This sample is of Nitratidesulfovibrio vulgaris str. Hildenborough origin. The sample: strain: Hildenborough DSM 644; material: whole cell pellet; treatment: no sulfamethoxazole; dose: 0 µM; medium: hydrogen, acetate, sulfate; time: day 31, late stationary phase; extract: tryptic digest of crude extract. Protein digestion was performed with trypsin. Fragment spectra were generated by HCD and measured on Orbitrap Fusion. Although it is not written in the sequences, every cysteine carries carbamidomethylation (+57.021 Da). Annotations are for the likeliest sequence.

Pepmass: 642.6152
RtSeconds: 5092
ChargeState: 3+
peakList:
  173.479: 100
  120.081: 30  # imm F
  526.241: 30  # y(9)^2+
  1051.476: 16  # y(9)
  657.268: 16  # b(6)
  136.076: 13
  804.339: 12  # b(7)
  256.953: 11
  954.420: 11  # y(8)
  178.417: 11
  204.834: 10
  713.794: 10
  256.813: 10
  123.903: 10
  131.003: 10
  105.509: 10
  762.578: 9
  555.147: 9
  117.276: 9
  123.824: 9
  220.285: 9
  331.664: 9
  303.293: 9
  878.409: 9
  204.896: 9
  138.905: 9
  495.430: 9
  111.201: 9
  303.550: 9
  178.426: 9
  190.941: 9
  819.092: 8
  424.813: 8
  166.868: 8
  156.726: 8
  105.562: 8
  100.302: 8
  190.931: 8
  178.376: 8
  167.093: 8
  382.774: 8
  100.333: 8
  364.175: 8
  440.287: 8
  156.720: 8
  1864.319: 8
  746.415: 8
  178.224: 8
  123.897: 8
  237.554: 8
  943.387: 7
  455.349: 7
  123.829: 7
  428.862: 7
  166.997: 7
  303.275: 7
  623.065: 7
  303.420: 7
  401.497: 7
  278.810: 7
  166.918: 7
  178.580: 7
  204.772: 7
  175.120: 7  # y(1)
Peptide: HFDAGEFAPSFESEEAR, good
PTMs: none
Molecular formula: C85H116N22O30
Protein's organism: Nitratidesulfovibrio vulgaris
Order not fixed by the main ion series: H1-E6, S10-A16